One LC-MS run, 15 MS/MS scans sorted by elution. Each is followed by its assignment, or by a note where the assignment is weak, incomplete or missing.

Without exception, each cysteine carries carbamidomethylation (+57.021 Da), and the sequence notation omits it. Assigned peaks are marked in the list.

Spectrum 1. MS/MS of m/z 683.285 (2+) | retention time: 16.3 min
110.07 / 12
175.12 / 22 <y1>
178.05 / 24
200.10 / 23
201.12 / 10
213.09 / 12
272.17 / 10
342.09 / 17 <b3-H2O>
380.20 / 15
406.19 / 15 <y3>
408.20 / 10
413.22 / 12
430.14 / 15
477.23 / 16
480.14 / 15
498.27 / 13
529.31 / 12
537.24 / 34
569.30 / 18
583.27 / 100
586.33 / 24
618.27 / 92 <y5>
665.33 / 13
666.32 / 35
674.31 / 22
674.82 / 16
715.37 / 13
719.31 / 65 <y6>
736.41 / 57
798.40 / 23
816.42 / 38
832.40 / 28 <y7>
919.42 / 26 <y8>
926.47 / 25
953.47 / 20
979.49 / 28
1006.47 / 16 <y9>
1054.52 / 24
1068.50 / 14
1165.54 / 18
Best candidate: EDDSSLTPDACR (0.99)
Molecular formula: C52H84N16O25S; Calculated monoisotopic mass: 1364.5514 Da; Bond coverage: 7 of 11; Residues whose order the peaks leave open: E1-D3, P8-D9, A10-C11
Probably mixed in: GAALQQTQAPEPR (2+, m/z 683.86): 200.10 -> b3 | 272.17 -> y2 | 498.27 -> y4 | 569.30 -> b6 | 798.40 -> b8 | 926.47 -> y8 | 1054.52 -> y9

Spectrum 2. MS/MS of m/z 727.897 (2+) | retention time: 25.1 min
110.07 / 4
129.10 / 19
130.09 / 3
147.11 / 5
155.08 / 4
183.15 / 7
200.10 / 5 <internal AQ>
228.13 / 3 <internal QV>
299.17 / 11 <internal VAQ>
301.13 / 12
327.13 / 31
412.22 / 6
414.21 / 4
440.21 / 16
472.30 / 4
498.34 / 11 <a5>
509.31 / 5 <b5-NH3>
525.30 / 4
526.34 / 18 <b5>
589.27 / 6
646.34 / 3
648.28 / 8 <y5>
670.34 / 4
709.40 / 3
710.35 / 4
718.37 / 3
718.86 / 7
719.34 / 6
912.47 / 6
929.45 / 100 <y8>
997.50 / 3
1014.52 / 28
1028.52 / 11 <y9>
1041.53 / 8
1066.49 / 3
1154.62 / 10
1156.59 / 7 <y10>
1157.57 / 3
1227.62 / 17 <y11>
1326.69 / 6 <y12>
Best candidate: KVAQVPLAPECSR (0.99)
Molecular formula: C62H107N19O19S; Calculated monoisotopic mass: 1453.7711 Da; Bond coverage: 6 of 12; Residues whose order the peaks leave open: P6-A8, P9-R13

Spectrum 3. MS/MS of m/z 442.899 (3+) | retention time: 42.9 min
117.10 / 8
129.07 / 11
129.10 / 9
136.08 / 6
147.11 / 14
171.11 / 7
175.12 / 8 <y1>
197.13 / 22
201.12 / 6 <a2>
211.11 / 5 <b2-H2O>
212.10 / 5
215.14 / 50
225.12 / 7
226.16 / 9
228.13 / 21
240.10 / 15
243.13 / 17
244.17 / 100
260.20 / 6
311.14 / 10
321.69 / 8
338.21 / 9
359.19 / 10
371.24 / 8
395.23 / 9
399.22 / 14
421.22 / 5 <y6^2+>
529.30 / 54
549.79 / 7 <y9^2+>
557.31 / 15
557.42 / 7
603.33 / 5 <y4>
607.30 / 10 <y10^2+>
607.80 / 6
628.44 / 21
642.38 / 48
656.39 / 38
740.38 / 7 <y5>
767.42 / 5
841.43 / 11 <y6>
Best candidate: IDGTVTHLWER (0.90)
Molecular formula: C59H91N17O18; Calculated monoisotopic mass: 1325.6728 Da; Bond coverage: 6 of 10; Residues whose order the peaks leave open: G3-V5, L8-E10

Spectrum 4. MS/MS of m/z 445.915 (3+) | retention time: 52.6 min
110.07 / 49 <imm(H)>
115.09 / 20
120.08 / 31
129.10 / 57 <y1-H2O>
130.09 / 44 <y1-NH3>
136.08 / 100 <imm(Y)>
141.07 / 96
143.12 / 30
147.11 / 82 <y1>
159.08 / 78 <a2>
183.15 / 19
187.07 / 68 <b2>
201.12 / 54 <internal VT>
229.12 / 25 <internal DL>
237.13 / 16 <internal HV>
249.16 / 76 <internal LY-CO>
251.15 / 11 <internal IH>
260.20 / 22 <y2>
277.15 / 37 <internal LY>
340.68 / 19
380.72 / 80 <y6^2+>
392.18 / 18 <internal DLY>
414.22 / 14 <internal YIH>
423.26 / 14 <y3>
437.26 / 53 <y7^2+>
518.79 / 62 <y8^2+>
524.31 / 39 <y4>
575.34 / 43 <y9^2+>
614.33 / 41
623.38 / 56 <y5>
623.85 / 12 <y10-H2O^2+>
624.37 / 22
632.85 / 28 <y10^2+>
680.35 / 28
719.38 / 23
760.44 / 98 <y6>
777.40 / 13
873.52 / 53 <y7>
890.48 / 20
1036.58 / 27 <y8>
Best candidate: ADLYIHVTYIK (0.99)
Molecular formula: C64H98N14O17; Calculated monoisotopic mass: 1334.7234 Da; Bond coverage: 10 of 10; Residues whose order the peaks leave open: none

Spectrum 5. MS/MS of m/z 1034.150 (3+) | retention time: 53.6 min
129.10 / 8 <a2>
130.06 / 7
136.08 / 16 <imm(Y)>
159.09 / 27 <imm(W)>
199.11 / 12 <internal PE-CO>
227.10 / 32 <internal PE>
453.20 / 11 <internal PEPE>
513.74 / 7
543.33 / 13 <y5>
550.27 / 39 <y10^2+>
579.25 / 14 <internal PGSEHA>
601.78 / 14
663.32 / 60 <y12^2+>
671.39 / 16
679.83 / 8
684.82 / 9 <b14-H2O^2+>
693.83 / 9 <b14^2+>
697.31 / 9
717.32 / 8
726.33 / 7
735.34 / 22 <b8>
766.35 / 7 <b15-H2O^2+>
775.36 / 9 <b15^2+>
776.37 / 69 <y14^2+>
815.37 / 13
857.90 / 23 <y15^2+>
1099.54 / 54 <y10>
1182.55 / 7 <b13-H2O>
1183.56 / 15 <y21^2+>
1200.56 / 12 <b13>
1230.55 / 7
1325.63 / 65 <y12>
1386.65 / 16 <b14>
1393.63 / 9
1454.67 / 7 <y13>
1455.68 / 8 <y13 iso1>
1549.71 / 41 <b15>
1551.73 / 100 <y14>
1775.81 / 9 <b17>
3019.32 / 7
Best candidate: GVPGSEHAPPPSSWYPEPEPSEDQPSALR (0.90)
Molecular formula: C137H198N36O47; Calculated monoisotopic mass: 3099.4210 Da; Bond coverage: 8 of 28; Residues whose order the peaks leave open: G1-A8, P9-S13, P18-E19, P20-Q24, P25-R29

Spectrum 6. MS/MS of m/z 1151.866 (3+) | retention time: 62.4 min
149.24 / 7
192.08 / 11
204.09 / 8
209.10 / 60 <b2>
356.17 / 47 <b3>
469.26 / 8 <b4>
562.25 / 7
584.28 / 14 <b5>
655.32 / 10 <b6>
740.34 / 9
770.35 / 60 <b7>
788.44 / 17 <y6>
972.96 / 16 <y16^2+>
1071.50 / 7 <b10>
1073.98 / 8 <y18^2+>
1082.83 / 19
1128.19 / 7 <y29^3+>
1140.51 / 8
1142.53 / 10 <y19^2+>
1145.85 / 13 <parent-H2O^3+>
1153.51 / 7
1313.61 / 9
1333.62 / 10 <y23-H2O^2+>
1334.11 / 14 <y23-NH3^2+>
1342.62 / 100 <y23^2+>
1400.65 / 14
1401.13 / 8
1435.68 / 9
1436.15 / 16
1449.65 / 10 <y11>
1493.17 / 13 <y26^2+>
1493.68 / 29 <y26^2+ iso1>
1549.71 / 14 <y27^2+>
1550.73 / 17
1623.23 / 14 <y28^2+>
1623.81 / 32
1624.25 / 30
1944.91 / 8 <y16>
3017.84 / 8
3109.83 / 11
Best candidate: AHFLDADPGFVHSDGTISHHDMYDYLHLSR (0.90)
Molecular formula: C154H217N43O47S; Calculated monoisotopic mass: 3452.5633 Da; Bond coverage: 13 of 29; Residues whose order the peaks leave open: P8-F10, S13-D14, G15-H19, H20-D24, Y25-R30

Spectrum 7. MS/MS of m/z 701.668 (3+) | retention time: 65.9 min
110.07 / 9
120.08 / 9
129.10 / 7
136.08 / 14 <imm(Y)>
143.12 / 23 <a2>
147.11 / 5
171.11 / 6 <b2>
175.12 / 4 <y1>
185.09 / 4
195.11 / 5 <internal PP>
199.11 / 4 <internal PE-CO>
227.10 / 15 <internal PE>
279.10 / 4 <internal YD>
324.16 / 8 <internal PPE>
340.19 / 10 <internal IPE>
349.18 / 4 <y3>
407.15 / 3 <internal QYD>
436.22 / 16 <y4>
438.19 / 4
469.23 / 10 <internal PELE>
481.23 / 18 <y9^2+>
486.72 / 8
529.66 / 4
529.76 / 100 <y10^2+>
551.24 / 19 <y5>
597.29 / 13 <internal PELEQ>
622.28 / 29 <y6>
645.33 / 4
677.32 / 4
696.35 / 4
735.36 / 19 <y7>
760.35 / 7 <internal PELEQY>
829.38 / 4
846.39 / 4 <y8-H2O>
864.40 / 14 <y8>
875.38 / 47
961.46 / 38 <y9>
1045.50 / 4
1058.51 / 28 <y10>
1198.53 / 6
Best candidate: GIPELEQYDPPELADSSSR (0.99)
Molecular formula: C90H139N23O35; Calculated monoisotopic mass: 2101.9804 Da; Bond coverage: 10 of 18; Residues whose order the peaks leave open: G1-I2, P3-D9

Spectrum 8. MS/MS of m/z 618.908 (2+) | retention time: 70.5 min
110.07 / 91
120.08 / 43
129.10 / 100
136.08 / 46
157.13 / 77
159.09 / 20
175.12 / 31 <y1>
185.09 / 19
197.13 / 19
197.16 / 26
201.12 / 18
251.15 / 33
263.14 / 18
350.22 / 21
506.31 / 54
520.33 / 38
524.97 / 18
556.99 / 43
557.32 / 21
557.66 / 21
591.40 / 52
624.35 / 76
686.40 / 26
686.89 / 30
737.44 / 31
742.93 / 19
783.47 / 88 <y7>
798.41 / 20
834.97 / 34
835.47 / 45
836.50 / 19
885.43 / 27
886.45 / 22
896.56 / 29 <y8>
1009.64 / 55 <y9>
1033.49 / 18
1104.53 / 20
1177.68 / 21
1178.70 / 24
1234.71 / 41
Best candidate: KVILPDLAVLR (0.90)
Molecular formula: C58H105N15O14; Calculated monoisotopic mass: 1235.7965 Da; Bond coverage: 4 of 10; Residues whose order the peaks leave open: K1-V2, P5-L10

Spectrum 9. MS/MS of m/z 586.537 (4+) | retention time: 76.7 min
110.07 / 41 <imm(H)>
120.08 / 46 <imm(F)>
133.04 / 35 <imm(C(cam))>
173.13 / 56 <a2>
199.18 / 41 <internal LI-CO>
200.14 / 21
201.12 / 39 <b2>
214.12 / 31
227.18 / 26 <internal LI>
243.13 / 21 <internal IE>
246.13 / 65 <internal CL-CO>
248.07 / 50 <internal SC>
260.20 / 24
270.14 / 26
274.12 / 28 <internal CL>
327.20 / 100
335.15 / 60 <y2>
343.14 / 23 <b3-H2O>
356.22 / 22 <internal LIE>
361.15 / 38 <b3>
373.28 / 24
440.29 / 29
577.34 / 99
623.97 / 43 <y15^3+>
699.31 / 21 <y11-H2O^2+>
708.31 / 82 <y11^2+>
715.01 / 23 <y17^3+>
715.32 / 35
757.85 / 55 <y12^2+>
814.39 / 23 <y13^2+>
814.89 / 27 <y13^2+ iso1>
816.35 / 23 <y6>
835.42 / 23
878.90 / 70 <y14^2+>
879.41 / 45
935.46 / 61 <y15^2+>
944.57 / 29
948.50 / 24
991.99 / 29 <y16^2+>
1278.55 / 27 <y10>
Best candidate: LSCLIEIVHSDLFTQHDCR (0.99)
Molecular formula: C100H159N29O32S2; Calculated monoisotopic mass: 2342.1147 Da; Bond coverage: 10 of 18; Residues whose order the peaks leave open: L1-S2, S10-F13, T14-D17, C18-R19

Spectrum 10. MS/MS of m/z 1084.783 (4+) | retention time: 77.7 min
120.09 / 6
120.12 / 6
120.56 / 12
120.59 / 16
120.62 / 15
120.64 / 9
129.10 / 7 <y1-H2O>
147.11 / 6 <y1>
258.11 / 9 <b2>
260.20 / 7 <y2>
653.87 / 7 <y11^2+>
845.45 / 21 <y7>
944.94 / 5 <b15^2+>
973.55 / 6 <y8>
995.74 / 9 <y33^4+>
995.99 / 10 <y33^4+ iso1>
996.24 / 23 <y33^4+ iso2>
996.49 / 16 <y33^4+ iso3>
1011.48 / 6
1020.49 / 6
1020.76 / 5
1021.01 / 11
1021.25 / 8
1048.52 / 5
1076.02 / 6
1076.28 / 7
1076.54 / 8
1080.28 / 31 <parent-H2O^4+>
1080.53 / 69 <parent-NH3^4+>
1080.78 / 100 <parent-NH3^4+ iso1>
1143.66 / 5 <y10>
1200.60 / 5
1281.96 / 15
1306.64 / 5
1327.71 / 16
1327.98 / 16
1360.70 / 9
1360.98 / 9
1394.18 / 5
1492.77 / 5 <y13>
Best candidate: EQVHEDQFWLSFEGRPMEDKELLGEYGLKPQCTVIK (0.90)
Molecular formula: C194H295N49O60S2; Calculated monoisotopic mass: 4335.0980 Da; Bond coverage: 10 of 35; Residues whose order the peaks leave open: E1-Q2, H4-R15, P16-L23, G24-E25, G27-L28, P30-V34

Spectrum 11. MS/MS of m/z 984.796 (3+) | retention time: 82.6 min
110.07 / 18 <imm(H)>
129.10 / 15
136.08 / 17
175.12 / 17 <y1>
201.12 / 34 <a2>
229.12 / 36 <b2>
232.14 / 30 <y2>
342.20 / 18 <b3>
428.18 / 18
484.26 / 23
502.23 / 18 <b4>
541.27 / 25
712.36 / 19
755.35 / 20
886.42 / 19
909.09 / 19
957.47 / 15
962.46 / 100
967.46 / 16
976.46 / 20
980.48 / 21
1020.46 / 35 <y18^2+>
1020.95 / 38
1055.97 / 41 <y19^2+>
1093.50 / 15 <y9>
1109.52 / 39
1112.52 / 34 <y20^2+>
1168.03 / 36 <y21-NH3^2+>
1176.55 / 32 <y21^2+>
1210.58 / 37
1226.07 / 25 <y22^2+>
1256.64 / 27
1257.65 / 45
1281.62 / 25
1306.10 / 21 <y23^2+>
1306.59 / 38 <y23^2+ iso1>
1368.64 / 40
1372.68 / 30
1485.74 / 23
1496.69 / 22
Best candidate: DILCVQIAGLCHDLGHGPFSHMFDGR (0.90)
Molecular formula: C128H194N38O37S3; Calculated monoisotopic mass: 2951.3629 Da; Bond coverage: 10 of 25; Residues whose order the peaks leave open: D1-I2, G9-G17, P18-D24

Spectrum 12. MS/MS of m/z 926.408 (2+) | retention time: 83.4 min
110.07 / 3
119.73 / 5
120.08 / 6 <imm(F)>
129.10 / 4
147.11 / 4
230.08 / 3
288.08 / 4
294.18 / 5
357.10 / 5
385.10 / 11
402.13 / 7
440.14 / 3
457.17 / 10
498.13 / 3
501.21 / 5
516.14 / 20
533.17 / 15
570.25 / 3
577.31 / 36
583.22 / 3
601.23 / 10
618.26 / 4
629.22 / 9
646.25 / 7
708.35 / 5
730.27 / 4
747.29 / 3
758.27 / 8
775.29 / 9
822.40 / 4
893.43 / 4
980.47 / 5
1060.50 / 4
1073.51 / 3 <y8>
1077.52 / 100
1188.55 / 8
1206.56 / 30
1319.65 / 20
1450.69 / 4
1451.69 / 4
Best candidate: SFNDEWTQLDMFYR (0.60)

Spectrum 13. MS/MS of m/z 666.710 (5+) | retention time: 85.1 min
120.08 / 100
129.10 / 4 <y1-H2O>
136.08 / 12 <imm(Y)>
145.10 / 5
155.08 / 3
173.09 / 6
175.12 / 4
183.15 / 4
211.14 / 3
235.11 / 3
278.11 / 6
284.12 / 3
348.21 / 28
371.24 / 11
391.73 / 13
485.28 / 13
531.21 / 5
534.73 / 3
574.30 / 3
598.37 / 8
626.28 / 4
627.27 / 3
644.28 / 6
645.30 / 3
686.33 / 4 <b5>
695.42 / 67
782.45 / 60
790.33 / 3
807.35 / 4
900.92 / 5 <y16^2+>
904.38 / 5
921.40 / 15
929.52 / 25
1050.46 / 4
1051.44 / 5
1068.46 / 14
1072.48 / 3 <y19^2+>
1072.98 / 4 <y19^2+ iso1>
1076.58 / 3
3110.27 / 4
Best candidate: DREWVCLAGVDDIEADILHYSGHGMDLDK (0.60)
Probably mixed in: ATENDIYNFFSPLNPVR (3+, m/z 666.33): 173.09 -> b2 | 175.12 -> y1 | 371.24 -> y3 | 485.28 -> y4 | 531.21 -> b5 | 598.37 -> y5 | 644.28 -> b6 | 695.42 -> y6 | 782.45 -> y7 | 807.35 -> b7 | 921.40 -> b8 | 929.52 -> y8 | 1068.46 -> b9 | 1076.58 -> y9

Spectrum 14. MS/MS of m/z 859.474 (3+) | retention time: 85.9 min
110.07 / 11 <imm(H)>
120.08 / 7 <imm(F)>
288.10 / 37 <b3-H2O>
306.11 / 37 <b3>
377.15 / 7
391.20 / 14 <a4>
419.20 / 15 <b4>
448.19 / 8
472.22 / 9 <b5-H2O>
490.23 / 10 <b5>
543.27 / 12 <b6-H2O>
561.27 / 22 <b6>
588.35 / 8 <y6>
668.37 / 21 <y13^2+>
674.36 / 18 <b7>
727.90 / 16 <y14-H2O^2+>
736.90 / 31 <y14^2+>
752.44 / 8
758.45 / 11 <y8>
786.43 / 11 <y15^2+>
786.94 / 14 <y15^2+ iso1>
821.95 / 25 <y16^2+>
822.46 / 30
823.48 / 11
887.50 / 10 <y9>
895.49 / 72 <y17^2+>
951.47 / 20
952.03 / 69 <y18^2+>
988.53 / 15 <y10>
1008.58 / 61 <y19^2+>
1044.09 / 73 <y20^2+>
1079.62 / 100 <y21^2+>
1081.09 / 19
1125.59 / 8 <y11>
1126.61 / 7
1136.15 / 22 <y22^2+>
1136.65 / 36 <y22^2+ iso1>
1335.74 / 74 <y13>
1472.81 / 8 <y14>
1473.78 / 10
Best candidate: SSMIAALLFAVHPIHTEAVTGVVGR (0.99)
Molecular formula: C116H190N32O32S; Calculated monoisotopic mass: 2575.3945 Da; Bond coverage: 15 of 24; Residues whose order the peaks leave open: S1-M3, P13-I14, A18-V19, T20-R25

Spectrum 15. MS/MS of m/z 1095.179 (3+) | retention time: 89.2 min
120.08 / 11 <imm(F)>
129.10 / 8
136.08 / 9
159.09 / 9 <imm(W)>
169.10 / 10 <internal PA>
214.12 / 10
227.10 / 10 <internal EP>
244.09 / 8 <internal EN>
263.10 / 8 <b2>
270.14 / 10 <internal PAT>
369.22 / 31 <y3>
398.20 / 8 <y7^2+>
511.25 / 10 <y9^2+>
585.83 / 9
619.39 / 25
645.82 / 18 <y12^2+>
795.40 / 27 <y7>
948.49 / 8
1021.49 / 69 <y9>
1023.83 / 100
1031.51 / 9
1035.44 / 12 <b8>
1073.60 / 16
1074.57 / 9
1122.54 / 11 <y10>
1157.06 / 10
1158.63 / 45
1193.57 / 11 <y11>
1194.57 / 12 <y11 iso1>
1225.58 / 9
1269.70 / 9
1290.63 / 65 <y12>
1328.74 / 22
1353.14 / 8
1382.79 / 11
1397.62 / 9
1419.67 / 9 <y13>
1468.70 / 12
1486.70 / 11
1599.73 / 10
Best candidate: DFETLENWMLQTLNEEPATPEPEAEPPR (0.90)
Molecular formula: C144H215N35O51S; Calculated monoisotopic mass: 3282.5027 Da; Bond coverage: 9 of 27; Residues whose order the peaks leave open: D1-F2, E3-W8, M9-E15, P20-E21, P22-E25, P26-R28

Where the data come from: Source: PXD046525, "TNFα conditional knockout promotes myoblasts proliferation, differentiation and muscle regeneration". Origin (species): Mus musculus. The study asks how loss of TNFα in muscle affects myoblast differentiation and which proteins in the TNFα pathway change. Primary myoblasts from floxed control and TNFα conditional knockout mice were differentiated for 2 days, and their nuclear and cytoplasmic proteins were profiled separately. Cleavage enzyme: trypsin. Measured on Orbitrap Exploris 480 (HCD).